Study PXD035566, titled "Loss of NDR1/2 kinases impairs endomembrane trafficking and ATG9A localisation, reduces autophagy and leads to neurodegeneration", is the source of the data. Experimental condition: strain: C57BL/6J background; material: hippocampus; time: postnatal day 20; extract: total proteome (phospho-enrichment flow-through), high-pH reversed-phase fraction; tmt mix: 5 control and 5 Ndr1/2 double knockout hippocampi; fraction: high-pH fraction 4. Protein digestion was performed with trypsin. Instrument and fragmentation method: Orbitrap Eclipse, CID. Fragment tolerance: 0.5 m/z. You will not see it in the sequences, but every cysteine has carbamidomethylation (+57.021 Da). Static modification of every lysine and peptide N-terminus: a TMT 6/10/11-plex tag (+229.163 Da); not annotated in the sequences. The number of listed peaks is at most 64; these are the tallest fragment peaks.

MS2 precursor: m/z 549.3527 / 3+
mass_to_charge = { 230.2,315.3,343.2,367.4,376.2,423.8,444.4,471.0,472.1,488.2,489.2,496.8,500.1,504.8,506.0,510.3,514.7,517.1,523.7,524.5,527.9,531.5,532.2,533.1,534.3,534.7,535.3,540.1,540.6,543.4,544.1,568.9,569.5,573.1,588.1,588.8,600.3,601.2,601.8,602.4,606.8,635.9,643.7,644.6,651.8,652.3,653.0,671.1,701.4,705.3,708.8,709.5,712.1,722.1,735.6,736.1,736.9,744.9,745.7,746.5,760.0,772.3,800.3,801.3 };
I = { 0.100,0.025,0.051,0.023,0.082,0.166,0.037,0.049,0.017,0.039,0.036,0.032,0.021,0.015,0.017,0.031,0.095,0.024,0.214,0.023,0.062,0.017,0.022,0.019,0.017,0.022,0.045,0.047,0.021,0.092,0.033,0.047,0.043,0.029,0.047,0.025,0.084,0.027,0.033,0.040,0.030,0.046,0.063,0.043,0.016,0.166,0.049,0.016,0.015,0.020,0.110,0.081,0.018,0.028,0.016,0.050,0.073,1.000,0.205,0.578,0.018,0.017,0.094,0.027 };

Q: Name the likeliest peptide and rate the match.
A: LQEAEIKK, 99%

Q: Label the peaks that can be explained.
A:
y1 376.2
y3++ 423.8
y5++ 523.7
y7++ 652.3
b1 343.2
b3 600.3
b5 800.3
b7++ 635.9
y5-H2O++ 514.7
a1 315.3
p-H2O+++ 543.4
b3 13C 601.2
b5 13C 801.3

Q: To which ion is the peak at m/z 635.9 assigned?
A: The peak at m/z 635.9 belongs to b7++, i.e. the first 7 residues (LQEAEIK), charge 2+.